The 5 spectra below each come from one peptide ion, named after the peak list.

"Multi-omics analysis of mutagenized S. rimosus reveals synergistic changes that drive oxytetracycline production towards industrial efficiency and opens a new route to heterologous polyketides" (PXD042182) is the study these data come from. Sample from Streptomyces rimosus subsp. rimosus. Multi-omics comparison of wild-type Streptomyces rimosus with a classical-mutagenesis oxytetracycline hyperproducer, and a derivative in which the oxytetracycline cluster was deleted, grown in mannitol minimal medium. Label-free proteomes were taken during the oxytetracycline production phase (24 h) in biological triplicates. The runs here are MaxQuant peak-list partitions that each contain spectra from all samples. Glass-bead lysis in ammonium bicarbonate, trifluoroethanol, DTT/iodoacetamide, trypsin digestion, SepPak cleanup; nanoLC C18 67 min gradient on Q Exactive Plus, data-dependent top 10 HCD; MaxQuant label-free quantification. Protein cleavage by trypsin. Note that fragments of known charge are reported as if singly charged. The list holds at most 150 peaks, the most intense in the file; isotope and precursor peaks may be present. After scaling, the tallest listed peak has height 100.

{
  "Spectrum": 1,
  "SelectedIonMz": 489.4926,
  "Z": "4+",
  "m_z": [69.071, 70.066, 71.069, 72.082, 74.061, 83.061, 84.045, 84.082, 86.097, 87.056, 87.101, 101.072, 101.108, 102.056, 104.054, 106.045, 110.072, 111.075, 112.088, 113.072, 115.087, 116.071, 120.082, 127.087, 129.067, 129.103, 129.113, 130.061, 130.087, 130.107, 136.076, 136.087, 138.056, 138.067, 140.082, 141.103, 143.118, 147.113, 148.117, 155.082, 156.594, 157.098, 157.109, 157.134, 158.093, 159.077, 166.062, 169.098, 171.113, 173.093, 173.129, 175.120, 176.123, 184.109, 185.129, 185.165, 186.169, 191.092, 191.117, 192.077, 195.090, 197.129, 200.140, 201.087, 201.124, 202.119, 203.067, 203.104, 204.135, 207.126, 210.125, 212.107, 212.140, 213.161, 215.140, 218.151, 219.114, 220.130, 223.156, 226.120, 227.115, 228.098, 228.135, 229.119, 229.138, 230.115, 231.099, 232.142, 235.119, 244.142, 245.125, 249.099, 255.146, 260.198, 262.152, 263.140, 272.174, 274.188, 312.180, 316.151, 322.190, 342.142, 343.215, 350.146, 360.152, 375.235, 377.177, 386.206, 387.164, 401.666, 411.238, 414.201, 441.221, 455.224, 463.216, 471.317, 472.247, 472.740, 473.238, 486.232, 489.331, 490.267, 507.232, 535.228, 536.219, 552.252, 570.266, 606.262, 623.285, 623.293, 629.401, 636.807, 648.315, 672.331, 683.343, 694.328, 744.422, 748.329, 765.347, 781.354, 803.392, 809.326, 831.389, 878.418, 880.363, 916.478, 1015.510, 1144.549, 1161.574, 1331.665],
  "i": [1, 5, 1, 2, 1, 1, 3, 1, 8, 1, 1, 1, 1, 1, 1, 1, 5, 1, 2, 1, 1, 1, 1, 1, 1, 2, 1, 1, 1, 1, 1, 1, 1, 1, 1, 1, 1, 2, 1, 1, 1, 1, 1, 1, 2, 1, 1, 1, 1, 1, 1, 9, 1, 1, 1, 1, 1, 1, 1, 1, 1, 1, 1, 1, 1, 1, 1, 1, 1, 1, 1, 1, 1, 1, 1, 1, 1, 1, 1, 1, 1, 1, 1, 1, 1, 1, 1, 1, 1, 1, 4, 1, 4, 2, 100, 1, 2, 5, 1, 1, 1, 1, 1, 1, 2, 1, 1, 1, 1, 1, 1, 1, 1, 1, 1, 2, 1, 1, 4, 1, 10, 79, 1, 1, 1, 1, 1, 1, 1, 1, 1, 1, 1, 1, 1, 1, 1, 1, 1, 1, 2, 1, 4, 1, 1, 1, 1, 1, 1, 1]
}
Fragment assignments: 175.120 -> y(1) | 312.180 -> y(2) | 156.594 -> y(2)++ | 441.221 -> y(3) | 570.266 -> y(4) | 683.343 -> y(5) | 486.232 -> b(4) | 623.293 -> b(5) | 694.328 -> b(6) | 831.389 -> b(7) | 472.740 -> b(8)++ | 1015.510 -> b(9) | 1144.549 -> b(10) | 636.807 -> b(11)++ | 157.109 -> y(1)-H2O | 158.093 -> y(1)-NH3 | 212.107 -> y(3)-H2O++ | 552.252 -> y(4)-H2O | 606.262 -> b(5)-NH3 | 803.392 -> a(7) | 84.045 -> E-H2O immonium | 86.097 -> L/I immonium | 101.072 -> Q immonium | 102.056 -> E immonium | 110.072 -> H immonium | 112.088 -> R-NH3 immonium | 129.113 -> R immonium | 87.101 -> L/I immonium M+1 | 111.075 -> H immonium M+1 | 176.123 -> y(1) M+1
Putative peptide: AREEHAHLAEQIEEHR
Confidence in the match: 0.90
Other candidates: none close
Mods: none; Intensity explained: 16%; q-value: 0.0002

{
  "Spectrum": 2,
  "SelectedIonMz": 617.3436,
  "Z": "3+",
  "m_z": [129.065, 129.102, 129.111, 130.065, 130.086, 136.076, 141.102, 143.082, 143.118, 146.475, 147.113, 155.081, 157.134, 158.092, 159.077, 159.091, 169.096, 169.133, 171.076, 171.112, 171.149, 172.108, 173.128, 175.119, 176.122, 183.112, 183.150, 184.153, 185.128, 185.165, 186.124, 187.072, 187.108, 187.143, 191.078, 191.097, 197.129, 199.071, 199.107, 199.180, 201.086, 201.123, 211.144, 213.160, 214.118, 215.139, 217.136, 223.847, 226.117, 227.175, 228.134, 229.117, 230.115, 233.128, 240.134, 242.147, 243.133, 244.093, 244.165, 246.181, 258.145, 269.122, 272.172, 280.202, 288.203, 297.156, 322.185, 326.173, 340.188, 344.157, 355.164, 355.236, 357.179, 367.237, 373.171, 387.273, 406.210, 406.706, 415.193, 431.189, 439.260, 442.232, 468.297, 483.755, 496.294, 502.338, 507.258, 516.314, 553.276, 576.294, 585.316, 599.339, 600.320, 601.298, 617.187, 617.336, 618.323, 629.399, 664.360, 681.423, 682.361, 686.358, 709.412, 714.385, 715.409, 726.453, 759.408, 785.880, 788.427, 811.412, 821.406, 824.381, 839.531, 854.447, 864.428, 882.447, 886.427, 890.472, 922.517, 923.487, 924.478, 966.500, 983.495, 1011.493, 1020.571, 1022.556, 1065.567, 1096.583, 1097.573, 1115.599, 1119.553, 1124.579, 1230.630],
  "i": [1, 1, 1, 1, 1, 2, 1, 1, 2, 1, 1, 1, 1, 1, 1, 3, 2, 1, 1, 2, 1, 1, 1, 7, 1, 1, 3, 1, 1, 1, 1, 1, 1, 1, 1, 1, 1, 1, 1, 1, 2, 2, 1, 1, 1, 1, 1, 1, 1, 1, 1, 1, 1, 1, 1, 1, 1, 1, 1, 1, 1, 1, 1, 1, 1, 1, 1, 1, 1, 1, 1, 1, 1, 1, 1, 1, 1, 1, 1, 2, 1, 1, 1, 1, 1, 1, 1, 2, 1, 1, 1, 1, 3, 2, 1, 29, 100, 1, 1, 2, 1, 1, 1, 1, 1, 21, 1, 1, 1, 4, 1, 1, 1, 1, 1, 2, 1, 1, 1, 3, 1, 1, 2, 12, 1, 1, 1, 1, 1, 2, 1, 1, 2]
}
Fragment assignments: 175.119 -> y(1) | 288.203 -> y(2) | 387.273 -> y(3) | 516.314 -> y(4) | 629.399 -> y(5) | 726.453 -> y(6) | 839.531 -> y(7) | 496.294 -> b(4) | 682.361 -> b(5) | 811.412 -> b(6) | 406.210 -> b(6)++ | 882.447 -> b(7) | 1011.493 -> b(8) | 1124.579 -> b(9) | 158.092 -> y(1)-NH3 | 269.122 -> b(2)-NH3 | 240.134 -> b(4)-NH3++ | 664.360 -> b(5)-H2O | 864.428 -> b(7)-H2O | 468.297 -> a(4) | 983.495 -> a(8) | 1096.583 -> a(9) | 183.150 -> internal PI-CO | 185.165 -> internal VI-CO | 201.086 -> internal EA | 201.123 -> internal EV-CO | 211.144 -> internal PI | 213.160 -> internal VI | 215.139 -> internal EI-CO | 229.117 -> internal EV | 243.133 -> internal EI | 340.188 -> internal EIP | 159.091 -> W immonium | 176.122 -> y(1) M+1 | 184.153 -> internal PI-CO M+1
Putative peptide: ERPIWEAEIPLEVIR
Confidence in the match: 0.99
Other candidates: none close
Mods: none; Intensity explained: 28%; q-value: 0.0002

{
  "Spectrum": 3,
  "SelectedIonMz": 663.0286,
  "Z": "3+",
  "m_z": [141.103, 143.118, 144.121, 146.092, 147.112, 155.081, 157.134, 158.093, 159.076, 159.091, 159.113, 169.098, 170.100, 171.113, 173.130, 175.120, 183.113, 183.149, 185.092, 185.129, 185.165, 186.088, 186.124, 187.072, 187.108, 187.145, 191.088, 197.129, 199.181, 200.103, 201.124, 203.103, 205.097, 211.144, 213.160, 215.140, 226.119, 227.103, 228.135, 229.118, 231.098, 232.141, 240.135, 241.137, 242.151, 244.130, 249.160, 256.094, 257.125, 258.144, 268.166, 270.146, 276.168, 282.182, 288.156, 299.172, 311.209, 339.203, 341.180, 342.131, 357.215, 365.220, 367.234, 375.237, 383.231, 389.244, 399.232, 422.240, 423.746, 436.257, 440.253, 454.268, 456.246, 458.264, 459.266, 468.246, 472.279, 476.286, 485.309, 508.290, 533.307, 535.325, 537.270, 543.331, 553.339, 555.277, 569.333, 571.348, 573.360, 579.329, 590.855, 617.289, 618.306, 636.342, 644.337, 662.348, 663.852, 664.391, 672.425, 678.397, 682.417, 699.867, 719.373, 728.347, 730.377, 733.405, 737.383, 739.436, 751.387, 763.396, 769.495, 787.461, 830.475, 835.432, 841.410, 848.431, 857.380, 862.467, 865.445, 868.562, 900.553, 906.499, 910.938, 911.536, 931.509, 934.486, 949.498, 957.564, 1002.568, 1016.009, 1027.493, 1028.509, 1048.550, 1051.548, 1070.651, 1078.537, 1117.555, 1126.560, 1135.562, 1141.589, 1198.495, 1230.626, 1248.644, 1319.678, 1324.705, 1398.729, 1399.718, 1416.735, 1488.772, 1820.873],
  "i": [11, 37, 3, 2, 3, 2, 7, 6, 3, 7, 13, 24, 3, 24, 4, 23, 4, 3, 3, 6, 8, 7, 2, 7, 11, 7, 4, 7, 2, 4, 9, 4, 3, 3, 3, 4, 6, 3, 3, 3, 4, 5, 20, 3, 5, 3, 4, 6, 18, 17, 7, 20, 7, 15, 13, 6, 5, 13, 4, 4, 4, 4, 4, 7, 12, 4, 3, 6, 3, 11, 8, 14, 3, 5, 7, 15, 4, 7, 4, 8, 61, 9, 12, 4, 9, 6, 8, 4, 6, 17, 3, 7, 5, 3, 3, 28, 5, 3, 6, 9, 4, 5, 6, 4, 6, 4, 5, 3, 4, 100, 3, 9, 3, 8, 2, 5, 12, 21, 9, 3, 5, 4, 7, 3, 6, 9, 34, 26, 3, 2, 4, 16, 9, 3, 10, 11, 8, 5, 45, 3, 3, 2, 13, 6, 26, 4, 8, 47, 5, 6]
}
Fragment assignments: 175.120 -> y(1) | 276.168 -> y(2) | 375.237 -> y(3) | 476.286 -> y(4) | 533.307 -> y(5) | 763.396 -> y(7) | 862.467 -> y(8) | 949.498 -> y(9) | 1078.537 -> y(10) | 1135.562 -> y(11) | 1248.644 -> y(12) | 1319.678 -> y(13) | 1416.735 -> y(14) | 171.113 -> b(2) | 258.144 -> b(3) | 357.215 -> b(4) | 458.264 -> b(5) | 571.348 -> b(6) | 739.436 -> b(8) | 158.093 -> y(1)-NH3 | 644.337 -> y(6)-H2O | 1117.555 -> y(11)-H2O | 1230.626 -> y(12)-H2O | 1398.729 -> y(14)-H2O | 1399.718 -> y(14)-NH3 | 699.867 -> y(14)-H2O++ | 240.135 -> b(3)-H2O | 339.203 -> b(4)-H2O | 440.253 -> b(5)-H2O | 553.339 -> b(6)-H2O | 143.118 -> a(2) | 141.103 -> internal PA-CO | 157.134 -> internal AL-CO | 159.076 -> internal GT | 159.113 -> internal VS-CO | 169.098 -> internal PA | 173.130 -> internal VT-CO | 183.113 -> internal VT-H2O | 183.149 -> internal LP-CO | 185.129 -> internal AL | 187.072 -> internal GE | 187.108 -> internal VS | 187.145 -> internal TL-CO | 197.129 -> internal TL-H2O | 201.124 -> internal VT | 203.103 -> internal TE-CO | 211.144 -> internal LP | 215.140 -> internal TL | 231.098 -> internal TE | 242.151 -> internal ALG | 270.146 -> internal SVT-H2O | 282.182 -> internal LPA | 288.156 -> internal SVT | 383.231 -> internal TLPA | 468.246 -> internal PALGE | 555.277 -> internal PALGES | 144.121 -> a(2) M+1 | 170.100 -> internal PA M+1 | 241.137 -> b(3)-H2O M+1
Putative peptide: AVSVTLPALGESVTEGTVTR
Confidence in the match: 0.99
Other candidates: none close
Mods: none; Intensity explained: 58%; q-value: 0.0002

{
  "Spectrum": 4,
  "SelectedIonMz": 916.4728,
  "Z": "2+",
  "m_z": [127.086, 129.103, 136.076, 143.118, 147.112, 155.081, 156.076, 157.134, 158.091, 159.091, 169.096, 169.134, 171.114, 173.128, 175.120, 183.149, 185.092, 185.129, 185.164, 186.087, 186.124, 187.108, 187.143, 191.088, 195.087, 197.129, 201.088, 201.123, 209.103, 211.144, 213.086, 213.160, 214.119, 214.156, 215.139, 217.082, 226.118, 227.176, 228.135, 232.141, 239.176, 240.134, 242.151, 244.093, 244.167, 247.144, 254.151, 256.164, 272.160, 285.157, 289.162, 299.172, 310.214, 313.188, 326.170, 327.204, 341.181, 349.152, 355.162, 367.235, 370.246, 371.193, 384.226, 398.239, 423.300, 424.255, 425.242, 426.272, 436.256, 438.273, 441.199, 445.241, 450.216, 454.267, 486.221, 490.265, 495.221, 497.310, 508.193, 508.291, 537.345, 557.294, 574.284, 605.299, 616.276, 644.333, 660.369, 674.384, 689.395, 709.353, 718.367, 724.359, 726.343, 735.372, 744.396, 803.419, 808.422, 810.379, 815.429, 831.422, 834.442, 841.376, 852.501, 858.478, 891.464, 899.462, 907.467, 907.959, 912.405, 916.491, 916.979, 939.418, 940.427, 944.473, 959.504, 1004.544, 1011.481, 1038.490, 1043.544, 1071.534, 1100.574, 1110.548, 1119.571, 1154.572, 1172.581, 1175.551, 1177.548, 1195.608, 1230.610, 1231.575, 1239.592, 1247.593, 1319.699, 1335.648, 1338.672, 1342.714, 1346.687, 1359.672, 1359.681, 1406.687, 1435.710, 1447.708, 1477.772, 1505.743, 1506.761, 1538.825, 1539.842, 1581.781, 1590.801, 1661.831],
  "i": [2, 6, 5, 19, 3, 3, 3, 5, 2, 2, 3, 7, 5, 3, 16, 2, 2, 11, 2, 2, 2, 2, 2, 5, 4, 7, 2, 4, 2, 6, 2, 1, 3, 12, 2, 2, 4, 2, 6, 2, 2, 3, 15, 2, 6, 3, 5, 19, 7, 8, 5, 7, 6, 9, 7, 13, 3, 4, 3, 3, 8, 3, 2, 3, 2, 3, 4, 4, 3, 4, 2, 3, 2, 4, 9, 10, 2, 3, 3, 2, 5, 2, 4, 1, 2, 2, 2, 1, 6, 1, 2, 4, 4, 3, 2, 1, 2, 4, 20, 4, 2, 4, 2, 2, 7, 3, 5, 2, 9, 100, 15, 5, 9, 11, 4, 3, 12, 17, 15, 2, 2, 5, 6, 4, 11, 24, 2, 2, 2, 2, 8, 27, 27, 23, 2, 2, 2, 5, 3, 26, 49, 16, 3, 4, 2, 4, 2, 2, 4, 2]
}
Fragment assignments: 175.120 -> y(1) | 490.265 -> y(4) | 605.299 -> y(5) | 718.367 -> y(6) | 815.429 -> y(7) | 944.473 -> y(8) | 1043.544 -> y(9) | 1172.581 -> y(10) | 1335.648 -> y(11) | 1406.687 -> y(12) | 1505.743 -> y(13) | 185.129 -> b(2) | 256.164 -> b(3) | 327.204 -> b(4) | 426.272 -> b(5) | 497.310 -> b(6) | 660.369 -> b(7) | 158.091 -> y(1)-NH3 | 1154.572 -> y(10)-H2O | 157.134 -> a(2) | 907.467 -> precursor-H2O++ | 242.151 -> internal AAV | 313.188 -> internal AAVA | 326.170 -> internal VEP | 136.076 -> Y immonium
Putative peptide: AIAAVAYEVEPLDSEVR
Confidence in the match: 0.99
Other candidates: none close
Mods: none; Intensity explained: 25%; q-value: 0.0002

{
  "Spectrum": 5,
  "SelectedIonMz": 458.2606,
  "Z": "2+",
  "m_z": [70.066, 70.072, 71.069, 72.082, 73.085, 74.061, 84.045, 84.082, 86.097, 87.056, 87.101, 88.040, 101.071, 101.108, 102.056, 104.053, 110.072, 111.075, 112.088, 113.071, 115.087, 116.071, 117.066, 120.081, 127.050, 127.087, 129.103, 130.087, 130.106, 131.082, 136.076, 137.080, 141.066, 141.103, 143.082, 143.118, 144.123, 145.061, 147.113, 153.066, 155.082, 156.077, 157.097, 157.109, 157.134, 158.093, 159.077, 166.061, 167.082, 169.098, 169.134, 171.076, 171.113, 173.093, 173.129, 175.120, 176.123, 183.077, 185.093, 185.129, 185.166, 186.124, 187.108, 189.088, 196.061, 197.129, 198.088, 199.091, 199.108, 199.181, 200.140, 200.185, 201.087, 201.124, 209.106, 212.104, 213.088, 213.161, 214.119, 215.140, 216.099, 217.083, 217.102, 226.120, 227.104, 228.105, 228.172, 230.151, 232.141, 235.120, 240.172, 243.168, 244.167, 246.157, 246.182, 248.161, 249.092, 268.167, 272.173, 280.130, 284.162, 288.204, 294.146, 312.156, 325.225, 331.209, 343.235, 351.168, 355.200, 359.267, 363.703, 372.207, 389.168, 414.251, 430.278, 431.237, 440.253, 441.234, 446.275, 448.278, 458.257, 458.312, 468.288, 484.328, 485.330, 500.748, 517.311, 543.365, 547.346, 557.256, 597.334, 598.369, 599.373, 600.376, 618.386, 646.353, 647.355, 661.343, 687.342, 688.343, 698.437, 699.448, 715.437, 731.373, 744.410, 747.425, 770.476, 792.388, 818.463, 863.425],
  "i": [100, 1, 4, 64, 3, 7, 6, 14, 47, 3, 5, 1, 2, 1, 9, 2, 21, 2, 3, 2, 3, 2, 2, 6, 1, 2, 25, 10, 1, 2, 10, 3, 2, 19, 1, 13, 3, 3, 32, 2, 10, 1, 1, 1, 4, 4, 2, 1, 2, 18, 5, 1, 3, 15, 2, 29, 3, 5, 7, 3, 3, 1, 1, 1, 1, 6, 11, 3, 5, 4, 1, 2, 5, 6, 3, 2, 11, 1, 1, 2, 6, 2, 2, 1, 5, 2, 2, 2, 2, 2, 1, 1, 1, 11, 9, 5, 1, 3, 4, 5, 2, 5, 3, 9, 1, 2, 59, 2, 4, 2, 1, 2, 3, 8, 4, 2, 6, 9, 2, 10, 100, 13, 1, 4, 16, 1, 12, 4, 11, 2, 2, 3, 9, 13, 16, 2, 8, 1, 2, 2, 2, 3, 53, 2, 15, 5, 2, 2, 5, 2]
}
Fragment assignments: 147.113 -> y(1) | 248.161 -> y(2) | 448.278 -> y(4) | 547.346 -> y(5) | 618.386 -> y(6) | 715.437 -> y(7) | 201.087 -> b(2) | 129.103 -> y(1)-H2O | 130.087 -> y(1)-NH3 | 230.151 -> y(2)-H2O | 343.235 -> y(3)-H2O | 600.376 -> y(6)-H2O | 183.077 -> b(2)-H2O | 280.130 -> b(3)-H2O | 351.168 -> b(4)-H2O | 102.056 -> a(1) | 173.093 -> a(2) | 141.103 -> internal AP-CO | 143.118 -> internal AV-CO | 169.098 -> internal AP | 171.113 -> internal AV | 173.129 -> internal SL-CO | 187.108 -> internal VS | 197.129 -> internal LT-H2O | 201.124 -> internal SL | 215.140 -> internal LT | 268.167 -> internal PAV | 355.200 -> internal PAVS | 70.066 -> P immonium | 72.082 -> V immonium | 74.061 -> T immonium | 84.045 -> E-H2O immonium | 84.082 -> K-NH3 immonium | 86.097 -> L/I immonium | 101.108 -> K immonium | 71.069 -> P immonium M+1 | 73.085 -> V immonium M+1 | 87.101 -> L/I immonium M+1 | 130.106 -> y(1)-H2O M+1 | 144.123 -> internal AV-CO M+1
Putative peptide: EAPAVSLTK
Confidence in the match: 0.99
Other candidates: none close
Mods: none; Intensity explained: 53%; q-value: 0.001